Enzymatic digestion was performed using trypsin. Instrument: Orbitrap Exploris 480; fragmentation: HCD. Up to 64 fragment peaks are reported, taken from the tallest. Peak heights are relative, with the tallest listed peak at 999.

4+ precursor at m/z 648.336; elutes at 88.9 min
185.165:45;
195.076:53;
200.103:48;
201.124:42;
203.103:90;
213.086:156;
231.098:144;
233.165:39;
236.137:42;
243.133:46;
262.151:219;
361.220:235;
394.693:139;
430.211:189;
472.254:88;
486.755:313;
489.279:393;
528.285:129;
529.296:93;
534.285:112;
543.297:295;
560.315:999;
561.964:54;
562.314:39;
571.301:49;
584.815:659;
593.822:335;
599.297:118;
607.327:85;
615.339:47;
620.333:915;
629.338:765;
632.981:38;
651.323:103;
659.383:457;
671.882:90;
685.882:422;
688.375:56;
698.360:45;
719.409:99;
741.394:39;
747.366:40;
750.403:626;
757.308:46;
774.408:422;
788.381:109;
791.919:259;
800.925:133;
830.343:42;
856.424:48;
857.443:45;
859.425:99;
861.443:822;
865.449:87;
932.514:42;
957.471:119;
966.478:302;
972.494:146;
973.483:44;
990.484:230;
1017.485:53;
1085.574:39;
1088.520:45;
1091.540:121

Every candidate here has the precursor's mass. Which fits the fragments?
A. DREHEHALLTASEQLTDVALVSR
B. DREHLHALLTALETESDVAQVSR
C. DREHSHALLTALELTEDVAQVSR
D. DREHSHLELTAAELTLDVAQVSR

Answer: B

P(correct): 99%
Assigned peaks: 200.103 = AQ internal, 203.103 = ET-CO internal, 213.086 = ET-H2O internal, 231.098 = ET internal, 236.137 = y4-H2O^2, 243.133 = LE internal, 262.151 = y2, 361.220 = y3, 394.693 = b6^2, 430.211 = b7^2, 472.254 = y4-NH3, 486.755 = b8^2, 489.279 = y4, 534.285 = b14^3, 543.297 = b9^2, 560.315 = y5, 584.815 = b10-H2O^2, 593.822 = b10^2, 620.333 = b11-H2O^2, 629.338 = b11^2, 651.323 = b5, 659.383 = y6, 685.882 = b12^2, 741.394 = b13-H2O^2, 750.403 = b13^2, 774.408 = y7, 788.381 = b6, 791.919 = b14-H2O^2, 800.925 = b14^2, 859.425 = b7, 861.443 = y8, 865.449 = b15^2, 957.471 = b17-H2O^2, 966.478 = b17^2, 972.494 = b8, 990.484 = y9, 1085.574 = b9, 1091.540 = y10